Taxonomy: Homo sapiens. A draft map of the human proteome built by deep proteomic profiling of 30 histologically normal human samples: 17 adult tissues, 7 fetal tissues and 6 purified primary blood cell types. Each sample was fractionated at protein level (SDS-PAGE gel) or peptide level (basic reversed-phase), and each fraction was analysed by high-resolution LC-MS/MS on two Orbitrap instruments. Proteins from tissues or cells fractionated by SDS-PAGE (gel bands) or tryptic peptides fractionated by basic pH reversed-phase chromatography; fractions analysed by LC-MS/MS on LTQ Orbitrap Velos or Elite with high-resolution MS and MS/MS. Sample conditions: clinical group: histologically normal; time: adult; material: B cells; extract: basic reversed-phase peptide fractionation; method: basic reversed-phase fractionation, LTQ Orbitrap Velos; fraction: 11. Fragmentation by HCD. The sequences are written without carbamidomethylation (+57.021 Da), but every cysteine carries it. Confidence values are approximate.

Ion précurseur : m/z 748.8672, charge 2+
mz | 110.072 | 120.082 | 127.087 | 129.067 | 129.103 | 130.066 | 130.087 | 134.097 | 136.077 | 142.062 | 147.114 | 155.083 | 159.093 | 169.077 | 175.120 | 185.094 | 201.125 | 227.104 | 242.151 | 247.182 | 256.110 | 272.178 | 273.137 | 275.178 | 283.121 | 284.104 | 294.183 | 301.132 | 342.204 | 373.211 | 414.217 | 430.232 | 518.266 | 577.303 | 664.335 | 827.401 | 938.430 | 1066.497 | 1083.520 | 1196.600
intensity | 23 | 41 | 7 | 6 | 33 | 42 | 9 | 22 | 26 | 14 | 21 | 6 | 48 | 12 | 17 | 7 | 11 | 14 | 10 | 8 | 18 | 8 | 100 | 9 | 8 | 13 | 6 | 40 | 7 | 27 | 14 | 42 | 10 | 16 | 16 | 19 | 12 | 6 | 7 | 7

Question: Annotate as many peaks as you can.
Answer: y1 at 147.114 | y3 at 373.211 | y4 at 430.232 | y5 at 577.303 | y6 at 664.335 | y7 at 827.401 | y9 at 1083.520 | y10 at 1196.600 | b2 at 301.132 | b3 at 414.217 | y1-H2O at 129.103 | y1-NH3 at 130.087 | y8-NH3 at 938.430 | y9-NH3 at 1066.497 | b2-H2O at 283.121 | b2-NH3 at 284.104 | a2 at 273.137 | internal-GP-CO at 127.087 | internal-GP at 155.083 | internal-PE at 227.104 | internal-IQ at 242.151 | immonium F at 120.082 | immonium Y at 136.077 | immonium W at 159.093

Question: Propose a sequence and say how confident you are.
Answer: NWIQQYSFGPEK
Estimated confidence: near certain, 99%
Runners-up: none found

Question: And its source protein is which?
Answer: Inactive ubiquitin thioesterase OTULINL (OTULINL, Q9NUU6), residues 178 to 189.